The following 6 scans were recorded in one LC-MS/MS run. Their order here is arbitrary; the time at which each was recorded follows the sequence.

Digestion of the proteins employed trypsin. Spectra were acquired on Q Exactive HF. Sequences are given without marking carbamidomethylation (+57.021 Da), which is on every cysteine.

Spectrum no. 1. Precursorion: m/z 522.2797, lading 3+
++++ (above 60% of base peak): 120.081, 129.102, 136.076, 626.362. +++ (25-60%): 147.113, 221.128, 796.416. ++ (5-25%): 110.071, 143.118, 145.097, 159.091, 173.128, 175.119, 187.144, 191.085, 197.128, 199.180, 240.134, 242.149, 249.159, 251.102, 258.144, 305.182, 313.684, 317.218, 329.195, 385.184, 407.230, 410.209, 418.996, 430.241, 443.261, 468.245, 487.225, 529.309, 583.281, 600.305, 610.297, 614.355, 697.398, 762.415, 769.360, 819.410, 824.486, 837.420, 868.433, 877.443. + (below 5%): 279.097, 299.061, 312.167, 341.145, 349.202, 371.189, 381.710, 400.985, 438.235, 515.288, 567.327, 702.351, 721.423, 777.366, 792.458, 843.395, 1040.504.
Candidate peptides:
1. GKGDPAGWVAPVTPGR	99%
Marked peaks:
Imm-W	159.091
y1	175.119
y3-17	312.167
y6(2+)	313.684
y3	329.195
b4-17	341.145
y7(2+)	349.202
b8(2+)	385.184
y4	430.241
y5	529.309
b7	583.281
y6	626.362
y7	697.398
b8	769.360
b9	868.433
RT (min): 30.7

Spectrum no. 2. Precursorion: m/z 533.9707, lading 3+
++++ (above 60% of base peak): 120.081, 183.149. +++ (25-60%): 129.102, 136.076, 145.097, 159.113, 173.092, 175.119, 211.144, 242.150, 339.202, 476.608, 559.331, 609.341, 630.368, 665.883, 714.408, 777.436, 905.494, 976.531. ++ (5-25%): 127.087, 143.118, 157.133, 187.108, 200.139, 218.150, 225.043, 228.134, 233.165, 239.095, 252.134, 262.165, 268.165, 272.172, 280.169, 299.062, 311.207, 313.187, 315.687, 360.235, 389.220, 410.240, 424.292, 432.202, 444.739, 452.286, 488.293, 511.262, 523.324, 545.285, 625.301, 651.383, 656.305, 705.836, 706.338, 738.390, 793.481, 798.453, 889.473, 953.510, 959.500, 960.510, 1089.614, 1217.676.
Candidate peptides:
1. ATPLGAIAQFAAQGKR	99%
Marked peaks:
Imm-F	120.081
a2	145.097
b2	173.092
y1	175.119
int PL-28	183.149
int PL	211.144
a3	242.150
b3-18	252.134
int PLG	268.165
y5(2+)	280.169
int IAQ	313.187
y6(2+)	315.687
int PLGA	339.202
y3	360.235
y7(2+)	389.220
y8-17(2+)	444.739
int PLGAI	452.286
y14(3+)	476.608
y4	488.293
int PLGAIA	523.324
y5	559.331
y12(2+)	609.341
y6	630.368
y13(2+)	665.883
y14(2+)	714.408
y7	777.436
y8	905.494
b10-17	953.510
y9-17	959.500
y9-17 iso1	960.510
y9	976.531
y10	1089.614
y12	1217.676
RT (min): 49.6

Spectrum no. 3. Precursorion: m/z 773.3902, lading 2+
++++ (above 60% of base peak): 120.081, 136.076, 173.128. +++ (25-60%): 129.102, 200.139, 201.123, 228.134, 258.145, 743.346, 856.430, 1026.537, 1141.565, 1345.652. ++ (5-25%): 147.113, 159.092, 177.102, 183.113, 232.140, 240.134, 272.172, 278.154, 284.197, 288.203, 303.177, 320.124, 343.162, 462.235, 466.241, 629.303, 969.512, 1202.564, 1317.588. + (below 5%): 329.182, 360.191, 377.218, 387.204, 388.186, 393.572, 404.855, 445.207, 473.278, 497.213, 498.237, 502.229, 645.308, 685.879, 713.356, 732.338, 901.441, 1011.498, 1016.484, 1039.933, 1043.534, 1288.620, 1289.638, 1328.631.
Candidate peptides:
1. SIGFDGLLNYYAGR	99%
Marked peaks:
Imm-F	120.081
Imm-Y	136.076
a2	173.128
b2-18	183.113
int LN-28	200.139
b2	201.123
int LN	228.134
y2	232.140
b3-18	240.134
b3	258.145
int GLL	284.197
y3	303.177
int GFD	320.124
b4-18	387.204
y4	466.241
b5-18	502.229
y5	629.303
y6	743.346
y7	856.430
y8	969.512
y9	1026.537
y10	1141.565
y11	1288.620
y12-17	1328.631
y12	1345.652
RT (min): 72.7

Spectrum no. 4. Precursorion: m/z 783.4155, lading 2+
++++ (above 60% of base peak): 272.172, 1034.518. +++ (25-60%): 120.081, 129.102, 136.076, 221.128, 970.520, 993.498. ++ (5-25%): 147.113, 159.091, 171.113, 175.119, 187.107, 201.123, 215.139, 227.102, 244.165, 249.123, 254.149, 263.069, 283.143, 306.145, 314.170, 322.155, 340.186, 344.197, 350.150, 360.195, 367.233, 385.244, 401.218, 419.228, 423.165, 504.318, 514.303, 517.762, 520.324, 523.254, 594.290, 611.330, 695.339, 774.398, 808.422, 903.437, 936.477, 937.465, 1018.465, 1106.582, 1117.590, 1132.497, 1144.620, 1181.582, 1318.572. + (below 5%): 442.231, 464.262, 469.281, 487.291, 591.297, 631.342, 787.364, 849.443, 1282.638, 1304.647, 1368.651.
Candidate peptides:
1. LGITFPEITAM[+15.9949]QTK	99%
Marked peaks:
Imm-F	120.081
y1-18	129.102
y1	147.113
b2	171.113
int PEI	340.186
b4-18	367.233
b4	385.244
int GITF	419.228
b5-18	514.303
y9(2+)	517.762
y4	523.254
y10(2+)	591.297
y5	594.290
y6-64	631.342
y6	695.339
y7	808.422
y8	937.465
y9-64	970.520
y9	1034.518
y10-64	1117.590
y10	1181.582
y11	1282.638
RT (min): 57.3

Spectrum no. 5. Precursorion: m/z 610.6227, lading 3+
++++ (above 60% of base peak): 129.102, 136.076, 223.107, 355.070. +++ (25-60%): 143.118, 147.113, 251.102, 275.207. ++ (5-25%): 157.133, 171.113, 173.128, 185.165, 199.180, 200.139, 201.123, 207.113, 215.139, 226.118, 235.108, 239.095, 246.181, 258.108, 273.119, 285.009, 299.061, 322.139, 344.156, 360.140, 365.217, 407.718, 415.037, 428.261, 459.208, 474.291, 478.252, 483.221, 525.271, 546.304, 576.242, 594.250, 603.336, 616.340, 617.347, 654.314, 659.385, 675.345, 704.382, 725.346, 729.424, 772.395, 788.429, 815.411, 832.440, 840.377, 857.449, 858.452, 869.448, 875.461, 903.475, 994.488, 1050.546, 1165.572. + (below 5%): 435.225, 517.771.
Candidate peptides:
1. SYASNAADFAQTEEVVK	99%
Marked peaks:
y1-18	129.102
Imm-Y	136.076
y1	147.113
y3(2+)	173.128
a2	223.107
y2	246.181
b2	251.102
int AAD	258.108
int ASN	273.119
b3	322.139
int ASNA	344.156
int TEE	360.140
y7-18(2+)	407.718
int TEEV	459.208
y4	474.291
b6-18	576.242
b6	594.250
y5	603.336
y6	704.382
y7-17	815.411
y7	832.440
y8	903.475
y9	1050.546
y10	1165.572
RT (min): 42.0

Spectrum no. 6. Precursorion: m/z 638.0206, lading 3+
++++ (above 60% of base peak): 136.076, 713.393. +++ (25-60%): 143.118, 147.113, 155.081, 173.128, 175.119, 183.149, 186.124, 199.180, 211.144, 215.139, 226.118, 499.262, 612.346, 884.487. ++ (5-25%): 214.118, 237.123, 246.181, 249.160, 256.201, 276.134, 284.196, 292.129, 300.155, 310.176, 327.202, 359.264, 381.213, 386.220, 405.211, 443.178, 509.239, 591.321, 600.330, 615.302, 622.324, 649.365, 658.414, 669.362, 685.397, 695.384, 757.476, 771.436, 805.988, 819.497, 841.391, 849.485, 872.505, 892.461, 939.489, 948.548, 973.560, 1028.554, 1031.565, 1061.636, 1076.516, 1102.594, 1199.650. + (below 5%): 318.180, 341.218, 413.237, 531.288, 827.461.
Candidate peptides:
1. NRIDLTPETDVDAILVK	99%
Marked peaks:
y1	147.113
y2	246.181
int DAI	300.155
y3	359.264
int DAIL	413.237
int PETD	443.178
b4	499.262
y11-18(2+)	591.321
y11(2+)	600.330
b5	612.346
y6	658.414
a6	685.397
b6-18	695.384
b6	713.393
y7	757.476
y8	872.505
b8	939.489
y9	973.560
y10	1102.594
y11	1199.650
RT (min): 55.0